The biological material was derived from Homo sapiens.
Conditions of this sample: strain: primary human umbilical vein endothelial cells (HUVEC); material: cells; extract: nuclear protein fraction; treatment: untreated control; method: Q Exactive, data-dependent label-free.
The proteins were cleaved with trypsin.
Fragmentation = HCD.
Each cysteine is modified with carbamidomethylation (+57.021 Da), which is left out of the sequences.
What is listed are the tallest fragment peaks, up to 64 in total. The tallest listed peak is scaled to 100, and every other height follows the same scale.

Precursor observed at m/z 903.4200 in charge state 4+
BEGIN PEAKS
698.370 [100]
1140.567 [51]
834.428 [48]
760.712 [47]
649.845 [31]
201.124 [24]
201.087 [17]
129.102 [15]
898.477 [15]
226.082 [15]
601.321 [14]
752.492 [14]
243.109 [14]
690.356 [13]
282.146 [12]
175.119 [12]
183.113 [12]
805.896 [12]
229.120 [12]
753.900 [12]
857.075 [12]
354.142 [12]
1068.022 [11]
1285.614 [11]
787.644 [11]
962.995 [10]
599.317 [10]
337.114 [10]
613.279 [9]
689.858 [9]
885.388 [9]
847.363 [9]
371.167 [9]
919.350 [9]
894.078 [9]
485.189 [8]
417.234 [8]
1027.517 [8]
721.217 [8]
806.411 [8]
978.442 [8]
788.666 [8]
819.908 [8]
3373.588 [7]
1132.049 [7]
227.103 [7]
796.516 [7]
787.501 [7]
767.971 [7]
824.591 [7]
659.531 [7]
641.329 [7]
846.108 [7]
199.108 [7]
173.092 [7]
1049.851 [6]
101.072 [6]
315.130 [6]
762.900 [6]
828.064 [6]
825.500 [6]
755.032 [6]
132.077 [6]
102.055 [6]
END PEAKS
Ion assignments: 175.119 (y1) | 417.234 (y7^2) | 601.321 (y11^2) | 649.845 (y12^2) | 698.370 (y13^2) | 834.428 (y16^2) | 898.477 (y17^2) | 599.317 (y17^3) | 962.995 (y18^2) | 1027.517 (y19^2) | 1140.567 (y21^2) | 760.712 (y21^3) | 828.064 (y23^3) | 857.075 (y24^3) | 229.120 (b2) | 641.329 (y12-NH3^2) | 689.858 (y13-NH3^2) | 1132.049 (y21-NH3^2) | 282.146 (b3-H2O) | 102.055 (a1) | 201.124 (a2) | 173.092 (internal AE-CO) | 199.108 (internal PE-CO) | 201.087 (internal AE) | 227.103 (internal PE) | 243.109 (internal NQ) | 315.130 (internal AEN) | 371.167 (internal NQQ) | 485.189 (internal PEEE) | 613.279 (internal PEEEK) | 101.072 (imm(Q)) | 690.356 (y13-NH3^2 isotope)
Putative IDs:
  EVAENQQNQSSDPEEEKGSQPPPAAESQSSLRR isolated at M+1	long shot
  EVAEN[Deamidated]QQNQSSDPEEEKGSQPPPAAESQSSLRR	long shot
  EVAENQQN[Deamidated]QSSDPEEEKGSQPPPAAESQSSLRR	long shot
  EVAENQ[Deamidated]QNQSSDPEEEKGSQPPPAAESQSSLRR	long shot